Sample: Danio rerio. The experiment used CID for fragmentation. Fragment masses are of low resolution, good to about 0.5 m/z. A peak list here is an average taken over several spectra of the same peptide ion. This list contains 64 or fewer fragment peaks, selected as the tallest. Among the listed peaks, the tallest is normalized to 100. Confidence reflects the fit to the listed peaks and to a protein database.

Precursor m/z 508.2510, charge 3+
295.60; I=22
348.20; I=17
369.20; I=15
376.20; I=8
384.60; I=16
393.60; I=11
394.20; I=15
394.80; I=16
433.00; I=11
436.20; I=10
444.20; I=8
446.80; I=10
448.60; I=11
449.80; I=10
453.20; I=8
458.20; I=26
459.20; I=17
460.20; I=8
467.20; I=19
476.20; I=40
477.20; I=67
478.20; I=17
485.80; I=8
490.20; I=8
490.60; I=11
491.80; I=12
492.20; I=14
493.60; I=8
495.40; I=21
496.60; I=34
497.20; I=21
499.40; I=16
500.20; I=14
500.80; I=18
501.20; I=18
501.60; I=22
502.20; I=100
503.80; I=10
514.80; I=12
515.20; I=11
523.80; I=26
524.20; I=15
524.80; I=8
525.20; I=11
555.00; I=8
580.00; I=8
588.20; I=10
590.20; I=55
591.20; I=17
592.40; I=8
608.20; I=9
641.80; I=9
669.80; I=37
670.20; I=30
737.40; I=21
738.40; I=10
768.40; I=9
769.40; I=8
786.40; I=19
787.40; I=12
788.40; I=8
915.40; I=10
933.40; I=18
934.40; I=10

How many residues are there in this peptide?
13 amino acid residues.

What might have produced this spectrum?
1. ALTEDQQFIESNK (0.99)

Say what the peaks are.
m/z 348.20: y3
m/z 369.20: y6²⁺
m/z 393.60: b7²⁺
m/z 467.20: b8²⁺
m/z 477.20: y4
m/z 478.20: y4+i
m/z 497.20: y8²⁺
m/z 523.80: b9²⁺
m/z 555.00: y9²⁺
m/z 588.20: b10²⁺
m/z 590.20: y5
m/z 591.20: y5+i
m/z 669.80: y11²⁺
m/z 737.40: y6
m/z 738.40: y6+i
m/z 786.40: b7
m/z 787.40: b7+i
m/z 915.40: b8-H2O
m/z 933.40: b8
m/z 934.40: b8+i

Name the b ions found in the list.
b7, b8, b9 and b10.

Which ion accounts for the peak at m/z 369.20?
That peak, m/z 369.20, is y6²⁺: the last 6 residues (FIESNK), charge 2+.

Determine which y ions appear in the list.
y3, y4, y5, y6, y8, y9 and y11.